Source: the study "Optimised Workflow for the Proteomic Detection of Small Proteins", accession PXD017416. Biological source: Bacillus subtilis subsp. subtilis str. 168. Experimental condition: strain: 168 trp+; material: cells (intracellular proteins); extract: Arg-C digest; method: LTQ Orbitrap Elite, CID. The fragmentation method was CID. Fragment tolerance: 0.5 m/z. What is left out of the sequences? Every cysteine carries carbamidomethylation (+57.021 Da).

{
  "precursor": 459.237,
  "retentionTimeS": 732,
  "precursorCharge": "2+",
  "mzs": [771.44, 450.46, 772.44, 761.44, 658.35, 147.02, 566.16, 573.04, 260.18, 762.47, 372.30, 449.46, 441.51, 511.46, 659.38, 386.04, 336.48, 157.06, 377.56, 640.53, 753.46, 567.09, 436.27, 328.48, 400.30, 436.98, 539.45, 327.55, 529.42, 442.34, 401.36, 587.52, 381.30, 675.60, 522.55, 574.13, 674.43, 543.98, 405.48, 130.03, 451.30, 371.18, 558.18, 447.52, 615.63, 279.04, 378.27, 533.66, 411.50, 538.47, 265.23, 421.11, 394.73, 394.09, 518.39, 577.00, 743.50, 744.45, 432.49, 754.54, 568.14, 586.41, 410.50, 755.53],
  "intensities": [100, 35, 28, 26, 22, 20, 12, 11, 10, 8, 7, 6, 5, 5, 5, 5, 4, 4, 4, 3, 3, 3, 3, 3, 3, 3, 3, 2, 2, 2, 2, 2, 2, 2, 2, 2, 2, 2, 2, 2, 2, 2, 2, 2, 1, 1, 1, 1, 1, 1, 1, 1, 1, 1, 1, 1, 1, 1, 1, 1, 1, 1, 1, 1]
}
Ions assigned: 147.02 -> y1, 157.06 -> b2, 260.18 -> y2, 381.30 -> y6++, 400.30 -> b4, 450.46 -> p-H2O++, 529.42 -> b5, 658.35 -> b6, 659.38 -> b6 13C, 753.46 -> b7-H2O, 754.54 -> b7-H2O 13C, 761.44 -> y6, 762.47 -> y6 13C, 771.44 -> b7, 772.44 -> b7 13C
Proposed sequence: GVSREEIQ, probability 0.99
Calculated mass: 916.4614 Da
Cleavages seen: 5 of 7
From protein: Elongation factor Tu (tuf, P33166)
Residues: 283-290
Protein's organism: Bacillus subtilis
Neutral mass: 916.459 Da
Termini: one end was not made by the enzyme